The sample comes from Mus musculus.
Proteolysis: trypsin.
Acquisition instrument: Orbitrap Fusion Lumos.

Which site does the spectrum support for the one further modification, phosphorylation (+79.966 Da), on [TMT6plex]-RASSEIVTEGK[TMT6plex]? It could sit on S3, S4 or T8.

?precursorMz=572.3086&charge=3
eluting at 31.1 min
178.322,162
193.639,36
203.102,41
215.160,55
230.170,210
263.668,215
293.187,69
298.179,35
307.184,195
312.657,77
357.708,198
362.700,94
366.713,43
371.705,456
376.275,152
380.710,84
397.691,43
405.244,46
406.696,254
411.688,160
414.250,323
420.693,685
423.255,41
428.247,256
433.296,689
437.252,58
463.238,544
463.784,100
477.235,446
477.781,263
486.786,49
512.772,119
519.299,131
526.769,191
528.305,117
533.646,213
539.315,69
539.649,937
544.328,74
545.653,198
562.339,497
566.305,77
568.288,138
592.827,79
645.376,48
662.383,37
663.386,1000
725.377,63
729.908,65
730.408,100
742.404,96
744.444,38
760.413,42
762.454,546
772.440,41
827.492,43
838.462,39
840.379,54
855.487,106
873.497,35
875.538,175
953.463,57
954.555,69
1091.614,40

Modified at S3: [TMT6plex]-RAS[Phospho]SEIVTEGK[TMT6plex]. Supporting ion data: b3++ at 312.657 and y8+ at 1091.614. Fit: S3, not S4. Take b5++ at 420.693, y4+ at 663.386 and y5+ at 762.454: this evidence fits S3 and not T8.

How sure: confident
Ions assigned:
193.64 → b1++
230.17 → intact tag
263.67 → b3-H3PO4++
307.18 → b4-H3PO4++
312.66 → b3++
371.71 → b5-H3PO4++
376.28 → y1+
411.69 → b5-H2O++
420.69 → b5++
428.25 → b6-H3PO4++
433.30 → y2+
477.24 → b6++
477.78 → b7-H3PO4++
526.77 → b7++
528.31 → b8-H3PO4++
539.65 → parent-H3PO4+++
544.33 → y3-H2O+
562.34 → y3+
566.31 → parent-H2O+++
568.29 → b8-H2O++
592.83 → b9-H3PO4++
645.38 → y4-H2O+
663.39 → y4+
742.40 → b5-H3PO4+
744.44 → y5-H2O+
762.45 → y5+
840.38 → b5+
855.49 → b6-H3PO4+
875.54 → y6+
953.46 → b6+
954.56 → b7-H3PO4+
1091.61 → y8+